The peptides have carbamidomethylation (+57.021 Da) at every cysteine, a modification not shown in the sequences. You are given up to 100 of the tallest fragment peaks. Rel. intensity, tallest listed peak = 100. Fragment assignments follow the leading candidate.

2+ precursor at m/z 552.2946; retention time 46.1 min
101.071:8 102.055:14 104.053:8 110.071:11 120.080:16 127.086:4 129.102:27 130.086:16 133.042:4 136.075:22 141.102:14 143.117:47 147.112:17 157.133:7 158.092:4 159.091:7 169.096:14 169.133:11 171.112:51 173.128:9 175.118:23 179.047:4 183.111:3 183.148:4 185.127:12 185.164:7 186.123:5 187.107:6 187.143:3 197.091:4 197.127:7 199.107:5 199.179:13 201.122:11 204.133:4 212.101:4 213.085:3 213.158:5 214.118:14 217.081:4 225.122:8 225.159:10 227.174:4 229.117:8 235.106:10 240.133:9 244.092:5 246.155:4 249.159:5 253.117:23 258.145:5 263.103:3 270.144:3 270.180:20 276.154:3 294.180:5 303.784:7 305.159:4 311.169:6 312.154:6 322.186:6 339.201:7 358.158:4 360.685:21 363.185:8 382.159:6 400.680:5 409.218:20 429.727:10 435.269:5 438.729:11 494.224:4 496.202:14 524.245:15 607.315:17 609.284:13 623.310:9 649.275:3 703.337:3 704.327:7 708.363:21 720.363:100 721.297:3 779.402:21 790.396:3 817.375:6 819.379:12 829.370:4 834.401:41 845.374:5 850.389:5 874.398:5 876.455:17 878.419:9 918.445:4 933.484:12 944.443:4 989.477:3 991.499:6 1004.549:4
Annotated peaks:
| m/z | ion |
|---|---|
| 175.118 | y1 +R |
| 322.186 | y2 +F |
| 409.218 | y3 +S |
| 524.245 | y4 +D |
| 623.310 | y5 +V |
| 720.363 | y6 +P |
| 360.685 | y6++ |
| 834.401 | y7 +N |
| 171.112 | b2 +GL |
| 270.180 | b3 +V |
| 158.092 | y1-NH3 |
| 305.159 | y2-NH3 |
| 703.337 | y6-NH3 |
| 817.375 | y7-NH3 |
| 143.117 | a2 |
| 311.169 | int. VNP |
| 312.154 | int. PVD |
| 120.080 | Imm-F |
Matches: {"GLVNPVDSFR": "99%"}
Modifications: none
Molecular formula: C49H78N14O15
Intensity explained: 37%
Cleavages seen: 8 of 9
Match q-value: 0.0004
Order not shown by the fragments: G1-L2

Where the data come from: Taxon: Actinia fragacea. Sample conditions: extract: SDT buffer protein extract, trypsin digest. The protein sample was treated with trypsin for digestion. Acquisition: HCD on Q Exactive HF.